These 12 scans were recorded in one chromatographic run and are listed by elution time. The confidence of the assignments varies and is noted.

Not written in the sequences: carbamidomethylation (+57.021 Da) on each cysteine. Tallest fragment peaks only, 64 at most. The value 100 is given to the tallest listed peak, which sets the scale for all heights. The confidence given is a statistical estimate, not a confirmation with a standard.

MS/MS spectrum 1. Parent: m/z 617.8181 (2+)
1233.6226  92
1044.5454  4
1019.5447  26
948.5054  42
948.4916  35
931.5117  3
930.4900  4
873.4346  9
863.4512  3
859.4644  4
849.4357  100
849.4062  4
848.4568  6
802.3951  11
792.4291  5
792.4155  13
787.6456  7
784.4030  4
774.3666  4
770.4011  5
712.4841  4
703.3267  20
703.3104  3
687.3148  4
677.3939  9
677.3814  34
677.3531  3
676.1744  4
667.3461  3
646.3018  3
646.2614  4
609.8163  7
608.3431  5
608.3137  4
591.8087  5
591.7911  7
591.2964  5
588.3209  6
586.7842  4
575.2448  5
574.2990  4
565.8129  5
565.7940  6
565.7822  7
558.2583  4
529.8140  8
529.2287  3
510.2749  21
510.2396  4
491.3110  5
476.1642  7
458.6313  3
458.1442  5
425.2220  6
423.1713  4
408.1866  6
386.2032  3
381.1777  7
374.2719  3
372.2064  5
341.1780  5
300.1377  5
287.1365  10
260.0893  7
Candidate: SQAVGDSTDKVK
Reliability: confident, 99%
Share of listed intensity explained: 42%
Bonds covered: 6 of 11
From protein: Chaperonin GroEL (groL, A0A3M7TK91)
Species: Chryseobacterium nematophagum
Fragment matches: int GDS 260.09, b3 287.14, b4 386.20, y8++ 425.22, y10++ 510.27, b6 558.26, y11-NH3++ 565.79, y11++ 574.30, y6 677.38, y7 792.42, y8 849.44, y9-H2O 930.49, y9 948.51, y10 1019.54

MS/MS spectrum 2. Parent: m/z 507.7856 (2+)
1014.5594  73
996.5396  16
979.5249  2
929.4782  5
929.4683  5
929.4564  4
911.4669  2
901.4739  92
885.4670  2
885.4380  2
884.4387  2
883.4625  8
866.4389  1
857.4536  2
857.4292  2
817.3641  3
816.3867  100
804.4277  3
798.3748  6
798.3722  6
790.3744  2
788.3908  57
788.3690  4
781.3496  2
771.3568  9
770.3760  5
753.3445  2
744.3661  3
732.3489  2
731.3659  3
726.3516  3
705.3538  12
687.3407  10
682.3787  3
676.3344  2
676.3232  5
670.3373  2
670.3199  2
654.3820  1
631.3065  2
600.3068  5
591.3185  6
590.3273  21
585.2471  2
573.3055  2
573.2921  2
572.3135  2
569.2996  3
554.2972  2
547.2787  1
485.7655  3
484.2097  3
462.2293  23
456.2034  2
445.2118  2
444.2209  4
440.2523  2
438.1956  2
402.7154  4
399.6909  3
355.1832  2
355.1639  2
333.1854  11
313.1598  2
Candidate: IIT[-18.0106]DKETGR
Reliability: likely, 80%
Other possibilities: IITD[-18.0106]KETGR (unlikely, 10%)
Positional isomers that this scan does not fully resolve.
From protein: RNA-binding protein (D1631_10345, A0A3M7TI25)
Species: Chryseobacterium nematophagum
Fragment matches for the first candidate: y3 333.19, int IT[-18.0106]DK 440.25, y4-H2O 444.22, y4 462.23, y5-H2O 572.31, y5-NH3 573.31, y5 590.33, a6 654.38, b6 682.38, y6-H2O 687.34, y6 705.35, y7-H2O 770.38, y7-NH3 771.36, y7 788.39, y8-H2O 883.46, y8 901.47, precursor 1014.56

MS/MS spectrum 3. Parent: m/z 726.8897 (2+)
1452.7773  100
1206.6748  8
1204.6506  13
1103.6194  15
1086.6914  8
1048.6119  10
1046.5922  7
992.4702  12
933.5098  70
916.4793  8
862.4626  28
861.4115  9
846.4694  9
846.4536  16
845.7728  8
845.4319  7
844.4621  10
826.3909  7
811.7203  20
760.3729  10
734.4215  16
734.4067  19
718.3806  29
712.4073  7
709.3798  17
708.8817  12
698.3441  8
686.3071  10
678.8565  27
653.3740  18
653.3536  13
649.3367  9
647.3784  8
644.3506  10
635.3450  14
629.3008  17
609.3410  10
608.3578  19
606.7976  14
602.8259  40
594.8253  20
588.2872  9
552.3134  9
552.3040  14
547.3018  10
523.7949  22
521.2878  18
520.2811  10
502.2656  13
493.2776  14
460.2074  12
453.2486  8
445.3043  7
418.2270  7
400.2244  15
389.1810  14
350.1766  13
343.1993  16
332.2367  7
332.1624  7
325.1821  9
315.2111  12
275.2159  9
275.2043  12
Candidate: FTTGLAQSSDIGKK
Reliability: confident, 99%
Share of listed intensity explained: 51%
Bonds covered: 9 of 13
From protein: Periplasmic beta-glucosidase (bglX, A0A3M7L6Z4)
Species: Chryseobacterium nematophagum
Fragment matches: y2 275.20, b3-H2O 332.16, int TGLA 343.20, b3 350.18, b4-H2O 389.18, b5-H2O 502.27, b5 520.28, y10++ 523.79, y11++ 552.30, y12++ 602.83, y13-H2O++ 644.35, y6 647.38, y13++ 653.35, precursor-NH3++ 718.38, y7 734.41, y8-H2O 844.46, y8-NH3 845.43, y8 862.46, y9-NH3 916.48, y9 933.51, y10 1046.59, y11 1103.62, y12 1204.65, precursor 1452.78

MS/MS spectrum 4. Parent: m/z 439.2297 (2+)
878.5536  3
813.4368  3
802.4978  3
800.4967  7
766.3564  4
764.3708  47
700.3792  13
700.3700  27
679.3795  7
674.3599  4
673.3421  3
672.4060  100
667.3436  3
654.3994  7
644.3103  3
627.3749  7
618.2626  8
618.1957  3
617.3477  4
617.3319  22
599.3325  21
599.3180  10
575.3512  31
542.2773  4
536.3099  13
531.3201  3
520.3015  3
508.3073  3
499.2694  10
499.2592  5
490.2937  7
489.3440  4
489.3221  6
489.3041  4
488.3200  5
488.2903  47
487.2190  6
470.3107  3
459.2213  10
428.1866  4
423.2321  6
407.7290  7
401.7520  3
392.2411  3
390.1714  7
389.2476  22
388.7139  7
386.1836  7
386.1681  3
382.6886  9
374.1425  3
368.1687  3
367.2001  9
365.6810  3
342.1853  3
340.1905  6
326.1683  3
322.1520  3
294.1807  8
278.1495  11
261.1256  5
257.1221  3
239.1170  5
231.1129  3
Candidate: IM[+15.9949]EPIMK
Reliability: confident, 98%
Share of listed intensity explained: 34%
Bonds covered: 5 of 6
From protein: Elongation factor G (fusA, A0A3M7LG00)
Species: Chryseobacterium nematophagum
Fragment matches: b2 261.13, y2 278.15, b3-CH4SO 326.17, int PIM 342.19, y6++ 382.69, b3 390.17, b4 487.22, y4 488.29, b5-CH4SO 536.31, y5-H2O 599.32, y5 617.33, b6-CH4SO 667.34, y6-CH4SO 700.37, y6 764.37

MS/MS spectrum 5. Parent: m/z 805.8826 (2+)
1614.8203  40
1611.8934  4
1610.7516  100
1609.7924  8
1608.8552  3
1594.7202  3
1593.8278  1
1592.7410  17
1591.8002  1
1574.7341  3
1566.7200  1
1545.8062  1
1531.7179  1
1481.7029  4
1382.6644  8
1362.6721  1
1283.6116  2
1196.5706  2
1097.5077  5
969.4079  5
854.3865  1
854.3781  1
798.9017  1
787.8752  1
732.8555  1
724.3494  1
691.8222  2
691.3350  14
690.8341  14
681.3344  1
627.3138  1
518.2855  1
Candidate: ETPSVKDEMNGTFR
Reliability: probable, 90%
Share of listed intensity explained: 59%
Bonds covered: 7 of 13
Fragment matches: y12++ 690.83, y12++ isotope 691.34, y13-NH3++ 732.86, y7 854.39, y8 969.41, y9 1097.51, y10 1196.57, y11 1283.61, y12-H2O 1362.67, y13 1481.70, precursor 1610.75

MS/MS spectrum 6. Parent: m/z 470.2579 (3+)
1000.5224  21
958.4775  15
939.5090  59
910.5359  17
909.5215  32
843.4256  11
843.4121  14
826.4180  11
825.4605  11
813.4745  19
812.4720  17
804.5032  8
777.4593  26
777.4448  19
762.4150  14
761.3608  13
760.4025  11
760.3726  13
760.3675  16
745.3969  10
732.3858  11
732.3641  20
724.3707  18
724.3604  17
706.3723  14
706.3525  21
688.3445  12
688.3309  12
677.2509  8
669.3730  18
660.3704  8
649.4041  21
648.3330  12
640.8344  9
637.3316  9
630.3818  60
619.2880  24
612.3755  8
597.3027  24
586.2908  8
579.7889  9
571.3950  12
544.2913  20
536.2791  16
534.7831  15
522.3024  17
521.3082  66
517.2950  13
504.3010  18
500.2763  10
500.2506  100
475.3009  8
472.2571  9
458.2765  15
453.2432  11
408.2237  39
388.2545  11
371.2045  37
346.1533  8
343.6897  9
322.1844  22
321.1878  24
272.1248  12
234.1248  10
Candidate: QIFE[-18.0106]PYKINFK
Reliability: probable, 85%
Share of listed intensity explained: 30%
Bonds covered: 5 of 10
Fragment matches: b3-H2O 371.20, y3 408.22, a4 472.26, b4 500.25, y4 521.31, b5 597.30, y5 649.40, b6 760.37, y6 812.47, y7 909.52

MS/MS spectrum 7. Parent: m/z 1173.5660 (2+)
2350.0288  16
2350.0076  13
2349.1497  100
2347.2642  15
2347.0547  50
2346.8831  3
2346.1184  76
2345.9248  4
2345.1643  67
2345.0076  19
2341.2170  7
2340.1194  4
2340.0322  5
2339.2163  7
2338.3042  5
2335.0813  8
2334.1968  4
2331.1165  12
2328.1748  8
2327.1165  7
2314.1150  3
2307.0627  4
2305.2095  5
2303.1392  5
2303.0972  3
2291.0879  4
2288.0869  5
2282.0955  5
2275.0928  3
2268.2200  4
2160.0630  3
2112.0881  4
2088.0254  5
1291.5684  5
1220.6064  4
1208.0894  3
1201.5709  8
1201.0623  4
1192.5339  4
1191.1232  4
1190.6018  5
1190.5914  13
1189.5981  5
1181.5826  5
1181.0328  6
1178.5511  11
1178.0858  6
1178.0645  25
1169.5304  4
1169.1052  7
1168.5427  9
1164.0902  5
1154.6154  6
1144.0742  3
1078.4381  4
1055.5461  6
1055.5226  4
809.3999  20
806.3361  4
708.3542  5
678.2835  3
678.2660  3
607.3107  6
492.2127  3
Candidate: DAAYAADQN[+0.9840]GTLVFVTTGTGTSGK
Reliability: likely, 75%
Fragment matches: b5 492.21, y7 607.31, b7 678.28, y8 708.35, b8 806.34, y9 809.40, y11 1055.55, y12 1154.62, b12 1192.53, y22 2160.06, precursor 2346.12

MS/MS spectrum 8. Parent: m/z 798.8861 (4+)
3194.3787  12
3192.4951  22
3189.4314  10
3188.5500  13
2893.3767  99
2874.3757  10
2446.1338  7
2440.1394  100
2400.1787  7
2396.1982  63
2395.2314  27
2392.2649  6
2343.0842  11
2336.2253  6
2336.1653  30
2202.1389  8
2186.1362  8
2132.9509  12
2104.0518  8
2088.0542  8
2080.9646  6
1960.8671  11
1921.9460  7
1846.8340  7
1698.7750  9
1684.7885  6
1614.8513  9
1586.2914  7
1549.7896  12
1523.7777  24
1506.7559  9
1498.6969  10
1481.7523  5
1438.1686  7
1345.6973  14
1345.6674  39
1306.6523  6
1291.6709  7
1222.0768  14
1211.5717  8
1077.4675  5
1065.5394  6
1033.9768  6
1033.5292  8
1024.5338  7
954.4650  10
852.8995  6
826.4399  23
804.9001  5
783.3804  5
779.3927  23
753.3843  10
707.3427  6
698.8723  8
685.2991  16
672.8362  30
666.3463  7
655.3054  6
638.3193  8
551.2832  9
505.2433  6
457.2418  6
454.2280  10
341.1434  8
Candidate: DAIPENLPPLTADFAEDKDVCKN[+0.9840]YQEAK
Reliability: likely, 75%
Fragment matches: y4-H2O 457.24, int PENLP 551.28, y5 638.32, b7 753.38, y25-H2O++ 1438.17, y12 1498.70, y14 1698.78, y16 1960.87, y18 2132.95, y20 2343.08, y25 2893.38

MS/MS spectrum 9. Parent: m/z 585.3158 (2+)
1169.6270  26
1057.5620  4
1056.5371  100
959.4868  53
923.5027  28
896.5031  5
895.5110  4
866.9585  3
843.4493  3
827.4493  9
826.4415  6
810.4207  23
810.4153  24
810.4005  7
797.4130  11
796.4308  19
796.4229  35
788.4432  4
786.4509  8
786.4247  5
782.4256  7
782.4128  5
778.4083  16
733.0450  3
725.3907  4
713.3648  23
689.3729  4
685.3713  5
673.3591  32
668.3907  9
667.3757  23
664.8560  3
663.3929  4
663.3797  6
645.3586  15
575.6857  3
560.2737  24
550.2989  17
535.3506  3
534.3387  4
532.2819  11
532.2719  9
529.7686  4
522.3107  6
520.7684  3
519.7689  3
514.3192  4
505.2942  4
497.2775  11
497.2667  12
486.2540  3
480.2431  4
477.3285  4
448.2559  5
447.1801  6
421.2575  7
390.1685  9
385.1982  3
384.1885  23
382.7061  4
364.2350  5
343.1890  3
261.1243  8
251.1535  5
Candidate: IPYEGILHLD
Reliability: confident, 99%
Share of listed intensity explained: 59%
Bonds covered: 8 of 9
From protein: arginine deiminase (D1631_01220, A0A3M7TCR7)
Species: Chryseobacterium nematophagum
Fragment matches: int LH 251.15, int PY 261.12, int ILH 364.24, y3 384.19, int PYE 390.17, int GILH 421.26, y8++ 480.24, y9-H2O++ 519.77, a5 532.28, b5 560.27, a6 645.36, y6 667.38, b6 673.36, y7-H2O 778.41, b7 786.45, y7 796.42, a8 895.51, b8 923.50, y8 959.49, y9 1056.54, precursor 1169.63

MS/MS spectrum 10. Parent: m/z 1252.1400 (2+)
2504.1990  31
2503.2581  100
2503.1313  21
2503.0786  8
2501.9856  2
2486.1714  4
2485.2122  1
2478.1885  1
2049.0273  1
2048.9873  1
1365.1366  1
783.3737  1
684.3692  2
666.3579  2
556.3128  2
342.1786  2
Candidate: NNIITQPWSPLGN[+0.9840]GNAGLLEHEK
Reliability: possible, 45%
Other possibilities: NNIITQPWSPLGNGN[+0.9840]AGLLEHEK (unlikely, 10%)
Positional isomers that this scan does not fully resolve.
Fragment matches for the first candidate: b3 342.18, b5 556.31, b6-H2O 666.36, b6 684.37, y19 2048.99, precursor 2503.26

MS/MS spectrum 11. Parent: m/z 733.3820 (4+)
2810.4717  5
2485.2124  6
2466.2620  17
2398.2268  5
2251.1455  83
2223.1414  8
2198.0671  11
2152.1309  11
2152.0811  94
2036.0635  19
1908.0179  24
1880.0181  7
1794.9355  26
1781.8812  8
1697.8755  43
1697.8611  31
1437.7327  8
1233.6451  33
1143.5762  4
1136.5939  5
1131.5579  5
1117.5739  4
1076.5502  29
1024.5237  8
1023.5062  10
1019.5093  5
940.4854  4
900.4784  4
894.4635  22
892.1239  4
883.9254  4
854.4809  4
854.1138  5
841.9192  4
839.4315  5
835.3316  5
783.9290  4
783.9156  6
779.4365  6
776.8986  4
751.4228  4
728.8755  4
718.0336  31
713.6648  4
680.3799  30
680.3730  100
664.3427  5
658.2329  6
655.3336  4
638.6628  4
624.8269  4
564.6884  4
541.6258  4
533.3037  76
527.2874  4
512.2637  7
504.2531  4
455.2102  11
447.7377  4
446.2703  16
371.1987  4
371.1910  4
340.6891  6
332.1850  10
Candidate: IEQPVRDQDKPFLMPIEDVFSITGR
Reliability: probable, 90%
Share of listed intensity explained: 71%
Bonds covered: 11 of 24
From protein: Elongation factor Tu (tuf, A0A3M7TJ53)
Species: Chryseobacterium nematophagum
Fragment matches: y6++ 340.69, b3 371.19, y4 446.27, y8++ 447.74, int PIED 455.21, y9++ 512.26, y5 533.30, y6 680.37, b18+++ 718.03, precursor-H2O++++ 728.88, y7 779.44, b13++ 783.92, y22+++ 854.11, y8 894.46, b23+++ 900.48, y9 1023.51, b18++ 1076.55, b19-NH3++ 1117.57, y10 1136.59, y11 1233.65, b14 1697.86, b15 1794.94, a16 1880.02, b16 1908.02, b18 2152.08, a19 2223.14, b19 2251.15, b20 2398.23, b21 2485.21

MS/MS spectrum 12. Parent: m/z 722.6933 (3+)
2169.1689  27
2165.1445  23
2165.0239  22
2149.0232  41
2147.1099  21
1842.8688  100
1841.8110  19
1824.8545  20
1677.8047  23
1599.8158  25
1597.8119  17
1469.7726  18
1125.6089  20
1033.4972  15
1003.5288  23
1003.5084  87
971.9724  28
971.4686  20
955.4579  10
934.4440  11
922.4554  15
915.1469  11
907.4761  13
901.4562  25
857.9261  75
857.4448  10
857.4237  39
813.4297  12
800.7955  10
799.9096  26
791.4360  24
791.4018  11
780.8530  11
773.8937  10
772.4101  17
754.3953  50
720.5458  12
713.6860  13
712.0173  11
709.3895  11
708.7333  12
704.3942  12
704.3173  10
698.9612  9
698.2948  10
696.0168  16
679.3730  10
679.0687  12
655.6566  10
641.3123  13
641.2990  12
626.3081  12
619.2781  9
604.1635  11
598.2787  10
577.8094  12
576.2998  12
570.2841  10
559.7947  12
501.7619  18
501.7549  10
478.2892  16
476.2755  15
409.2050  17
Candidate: NEHFLIFNFPN[+0.9840]SDISLTR with an M+1 precursor
Reliability: possible, 45%
Other possibilities: NEHFLIFN[+0.9840]FPN[+0.9840]SDISLTR (unlikely, 35%)
A deamidated peptide is hard to tell from a heavier isotope of the unmodified one.
Fragment matches for the first candidate: y4 476.28, b5 641.30, y6 704.39, b6 754.40, y7 791.44, b7 901.46, y9 1003.51

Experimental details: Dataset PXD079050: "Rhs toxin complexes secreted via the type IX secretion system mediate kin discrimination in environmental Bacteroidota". Organism(s): Chryseobacterium nematophagum. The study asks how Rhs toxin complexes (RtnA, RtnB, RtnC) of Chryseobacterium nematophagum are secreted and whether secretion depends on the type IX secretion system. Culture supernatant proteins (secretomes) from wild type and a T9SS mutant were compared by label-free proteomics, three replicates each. The digesting enzyme was trypsin. The experiment used timsTOF HT as its mass spectrometer.